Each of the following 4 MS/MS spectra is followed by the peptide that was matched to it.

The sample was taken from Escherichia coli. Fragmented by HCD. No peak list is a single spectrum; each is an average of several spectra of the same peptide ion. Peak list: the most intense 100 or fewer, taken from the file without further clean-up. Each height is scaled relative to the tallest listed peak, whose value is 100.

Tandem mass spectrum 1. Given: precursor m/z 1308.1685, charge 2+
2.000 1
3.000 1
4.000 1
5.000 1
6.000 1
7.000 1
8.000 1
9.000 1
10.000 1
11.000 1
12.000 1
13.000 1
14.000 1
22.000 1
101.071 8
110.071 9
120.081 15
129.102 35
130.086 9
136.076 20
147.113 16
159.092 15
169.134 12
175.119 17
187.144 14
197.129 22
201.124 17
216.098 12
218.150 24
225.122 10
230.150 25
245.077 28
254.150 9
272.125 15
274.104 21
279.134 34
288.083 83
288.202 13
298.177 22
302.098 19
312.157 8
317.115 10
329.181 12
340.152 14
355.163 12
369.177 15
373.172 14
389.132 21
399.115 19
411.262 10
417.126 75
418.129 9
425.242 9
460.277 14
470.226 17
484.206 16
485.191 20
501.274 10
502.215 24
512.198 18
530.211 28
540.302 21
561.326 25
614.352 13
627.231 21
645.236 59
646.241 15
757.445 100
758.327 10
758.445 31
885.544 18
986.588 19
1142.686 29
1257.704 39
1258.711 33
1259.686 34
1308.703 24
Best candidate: DGDELDITGDLTLN(+0.98)GVTKPVTLEAK 99%
Molecular formula: C112H187N27O44 | Theoretical neutral mass: 2614.3225 Da | Intensity explained: 73% | Backbone bonds with an ion: 14 of 24 | Source protein: Protein YceI (yceI, P0A8X2) | Organism: Escherichia coli
Ions assigned:
| m/z | ion |
|---|---|
| 129.102 | y1-H2O |
| 130.086 | y1-NH3 |
| 147.113 | y1 |
| 169.134 | PV-CO internal |
| 197.129 | PV internal |
| 201.124 | y2-NH3 |
| 218.150 | y2 |
| 230.150 | TK internal |
| 245.077 | DE internal |
| 272.125 | N(+0.98)GV internal |
| 274.104 | TGD internal |
| 288.083 | b3 |
| 298.177 | PVT internal |
| 302.098 | GDE internal |
| 329.181 | y3-H2O |
| 373.172 | N(+0.98)GVT internal |
| 389.132 | a4 |
| 399.115 | b4-H2O |
| 411.262 | PVTL internal |
| 417.126 | b4 |
| 418.129 | b4 13C |
| 460.277 | y4 |
| 502.215 | a5 |
| 512.198 | b5-H2O |
| 530.211 | b5 |
| 540.302 | PVTLE internal |
| 561.326 | y5 |
| 627.231 | b6-H2O |
| 645.236 | b6 |
| 646.241 | b6 13C |
| 757.445 | y7 |
| 758.327 | b7 |
| 758.445 | y7 13C |
| 885.544 | y8 |
| 986.588 | y9 |
| 1142.686 | y11 |
| 1257.704 | y12 |
| 1258.711 | y12 13C |

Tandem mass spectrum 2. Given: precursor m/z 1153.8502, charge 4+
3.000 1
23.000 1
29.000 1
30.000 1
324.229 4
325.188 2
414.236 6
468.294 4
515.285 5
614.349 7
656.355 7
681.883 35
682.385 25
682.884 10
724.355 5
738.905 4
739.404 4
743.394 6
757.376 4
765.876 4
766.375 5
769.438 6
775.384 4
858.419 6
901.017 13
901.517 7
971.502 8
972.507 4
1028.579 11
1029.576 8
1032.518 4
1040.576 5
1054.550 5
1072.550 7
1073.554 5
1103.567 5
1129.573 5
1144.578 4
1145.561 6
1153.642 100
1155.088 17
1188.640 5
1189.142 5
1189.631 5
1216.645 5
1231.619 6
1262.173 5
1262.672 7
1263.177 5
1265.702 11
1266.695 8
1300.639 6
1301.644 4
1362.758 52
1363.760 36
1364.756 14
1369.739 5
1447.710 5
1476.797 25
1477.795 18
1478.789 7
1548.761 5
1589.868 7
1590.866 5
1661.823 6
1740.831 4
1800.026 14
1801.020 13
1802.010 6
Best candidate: DGKLTVEDLTGGNFTITNGGVFGSLMSTPIINPPQSAILGMHAIK 99%
Molecular formula: C204H331N53O64S2 | Theoretical neutral mass: 4611.3717 Da | Intensity explained: 69% | Backbone bonds with an ion: 22 of 44 | Source protein: Dihydrolipoyllysine-residue succinyltransferase component of 2-oxoglutarate dehydrogenase complex (sucB, P0AFG6) | Organism: Escherichia coli
Ions assigned:
| m/z | ion |
|---|---|
| 324.229 | PII internal |
| 325.188 | INP internal |
| 414.236 | b4 |
| 468.294 | y4 |
| 515.285 | b5 |
| 614.349 | b6 |
| 656.355 | y6 |
| 681.883 | y13 2+ |
| 682.385 | y13 2+ 13C |
| 682.884 | y13 2+ 13C2 |
| 724.355 | b14 2+ |
| 738.905 | y14 2+ |
| 739.404 | y14 2+ 13C |
| 743.394 | b7 |
| 765.876 | b15-H2O 2+ |
| 766.375 | b15-NH3 2+ |
| 769.438 | y7 |
| 858.419 | b8 |
| 971.502 | b9 |
| 972.507 | b9 13C |
| 1054.550 | b10-H2O |
| 1072.550 | b10 |
| 1073.554 | b10 13C |
| 1129.573 | b11 |
| 1188.640 | y23 2+ |
| 1189.142 | y23 2+ 13C |
| 1189.631 | y23 2+ 13C2 |
| 1262.173 | y24 2+ |
| 1262.672 | y24 2+ 13C |
| 1263.177 | y24 2+ 13C2 |
| 1265.702 | y12 |
| 1266.695 | y12 13C |
| 1300.639 | b13 |
| 1301.644 | b13 13C |
| 1362.758 | y13 |
| 1363.760 | y13 13C |
| 1364.756 | y13 13C2 |
| 1447.710 | b14 |
| 1476.797 | y14 |
| 1477.795 | y14 13C |
| 1478.789 | y14 13C2 |
| 1548.761 | b15 |
| 1589.868 | y15 |
| 1590.866 | y15 13C |
| 1661.823 | b16 |
| 1800.026 | y17 |
| 1801.020 | y17 13C |
| 1802.010 | y17 13C2 |

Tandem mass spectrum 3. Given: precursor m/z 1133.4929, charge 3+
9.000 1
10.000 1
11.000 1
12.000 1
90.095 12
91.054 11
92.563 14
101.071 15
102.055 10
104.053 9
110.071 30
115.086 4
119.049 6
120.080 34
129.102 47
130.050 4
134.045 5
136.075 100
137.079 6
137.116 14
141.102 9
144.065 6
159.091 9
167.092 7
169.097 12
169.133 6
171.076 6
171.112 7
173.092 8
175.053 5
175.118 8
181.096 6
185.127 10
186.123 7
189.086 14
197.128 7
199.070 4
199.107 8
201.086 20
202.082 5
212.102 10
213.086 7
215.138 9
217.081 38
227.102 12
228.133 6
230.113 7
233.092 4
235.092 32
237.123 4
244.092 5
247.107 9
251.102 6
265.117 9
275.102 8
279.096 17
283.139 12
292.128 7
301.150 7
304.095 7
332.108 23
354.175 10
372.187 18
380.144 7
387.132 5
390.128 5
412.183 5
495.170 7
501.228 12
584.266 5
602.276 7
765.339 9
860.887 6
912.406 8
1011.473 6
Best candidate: DGKAETYFVALDDTGHVINSGYQTCAEYDTD 90%
Molecular formula: C146H212N36O56S | Theoretical neutral mass: 3397.4569 Da | Intensity explained: 67% | Backbone bonds with an ion: 10 of 30 | Source protein: Osmotically-inducible putative lipoprotein OsmE (osmE, P0ADB1) | Organism: Escherichia coli
Ions assigned:
| m/z | ion |
|---|---|
| 101.071 | imm(Q) |
| 102.055 | imm(E) |
| 110.071 | imm(H) |
| 120.080 | imm(F) |
| 134.045 | y1 |
| 136.075 | imm(Y) |
| 137.079 | imm(Y) 13C |
| 171.112 | VA internal |
| 173.092 | AE-CO internal |
| 175.053 | CA internal |
| 185.127 | AL internal |
| 186.123 | GK internal |
| 201.086 | AE internal |
| 202.082 | NS internal |
| 212.102 | QT-H2O internal |
| 217.081 | y2-H2O |
| 228.133 | IN internal |
| 230.113 | QT internal |
| 235.092 | y2 |
| 237.123 | TY-CO internal |
| 247.107 | TY-H2O internal |
| 251.102 | YD-CO internal |
| 265.117 | TY internal |
| 279.096 | YD internal |
| 283.139 | b3-H2O |
| 292.128 | YQ internal |
| 301.150 | b3 |
| 304.095 | CAE internal |
| 332.108 | y3-H2O |
| 354.175 | b4-H2O |
| 372.187 | b4 |
| 380.144 | YDT internal |
| 412.183 | TYF internal |
| 495.170 | y4-H2O |
| 501.228 | b5 |
| 584.266 | b6-H2O |
| 602.276 | b6 |
| 765.339 | b7 |
| 860.887 | b16 2+ |
| 912.406 | b8 |
| 1011.473 | b9 |

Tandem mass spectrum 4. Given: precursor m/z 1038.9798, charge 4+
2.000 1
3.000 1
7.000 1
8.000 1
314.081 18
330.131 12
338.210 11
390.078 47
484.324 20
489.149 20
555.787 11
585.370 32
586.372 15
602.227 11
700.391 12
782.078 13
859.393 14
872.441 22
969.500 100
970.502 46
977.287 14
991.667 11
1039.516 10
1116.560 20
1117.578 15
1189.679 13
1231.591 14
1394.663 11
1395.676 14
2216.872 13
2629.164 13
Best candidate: C(+39.99)DMVDDEELLELVEMEVRELLSQYDFPGDDTPIVR 90%
Theoretical neutral mass: 4151.8901 Da | Intensity explained: 75% | Backbone bonds with an ion: 11 of 34
Ions assigned:
| m/z | ion |
|---|---|
| 330.131 | VDD internal |
| 390.078 | b3 |
| 484.324 | y4 |
| 489.149 | b4 |
| 585.370 | y5 |
| 586.372 | y5 13C |
| 700.391 | y6 |
| 872.441 | y8 |
| 969.500 | y9 |
| 970.502 | y9 13C |
| 977.287 | b8 |
| 1116.560 | y10 |
| 1117.578 | y10 13C |
| 1231.591 | y11 |
| 1394.663 | y12 |
| 1395.676 | y12 13C |